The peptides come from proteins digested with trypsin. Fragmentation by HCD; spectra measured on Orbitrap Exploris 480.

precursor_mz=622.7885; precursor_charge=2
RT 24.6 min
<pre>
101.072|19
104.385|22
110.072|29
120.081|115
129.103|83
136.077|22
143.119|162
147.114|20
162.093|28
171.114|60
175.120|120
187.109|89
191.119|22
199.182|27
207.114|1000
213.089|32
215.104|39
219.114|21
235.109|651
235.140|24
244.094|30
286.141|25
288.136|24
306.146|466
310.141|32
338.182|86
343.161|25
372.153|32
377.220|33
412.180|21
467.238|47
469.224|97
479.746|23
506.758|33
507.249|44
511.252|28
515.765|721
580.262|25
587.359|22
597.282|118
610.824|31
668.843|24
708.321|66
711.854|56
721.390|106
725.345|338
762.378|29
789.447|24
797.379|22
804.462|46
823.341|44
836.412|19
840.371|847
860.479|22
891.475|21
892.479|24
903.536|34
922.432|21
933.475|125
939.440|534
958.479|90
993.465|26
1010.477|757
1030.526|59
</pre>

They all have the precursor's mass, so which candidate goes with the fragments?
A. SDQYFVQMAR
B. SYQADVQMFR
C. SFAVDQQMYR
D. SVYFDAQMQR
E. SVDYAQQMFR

Answer: C
Counting the matched b and y ions gives 1 for A, 1 for B, 10 for C, 2 for D and 2 for E.

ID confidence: 90%
Explained peaks: 101.072 immonium Q; 120.081 immonium F; 136.077 immonium Y; 143.119 int. AV-CO; 171.114 int. AV; 175.120 y1; 187.109 int. VD-CO; 191.119 int. FA-CO; 207.114 a2; 215.104 int. VD; 219.114 int. FA; 235.109 b2; 244.094 int. DQ; 286.141 int. AVD; 288.136 b3-H2O; 306.146 b3; 338.182 y2; 343.161 int. VDQ; 372.153 int. DQQ; 412.180 y6-NH3++; 469.224 y3; 580.262 y4-NH3; 597.282 y4; 708.321 y5-NH3; 725.345 y5; 823.341 y6-NH3; 840.371 y6; 939.440 y7; 1010.477 y8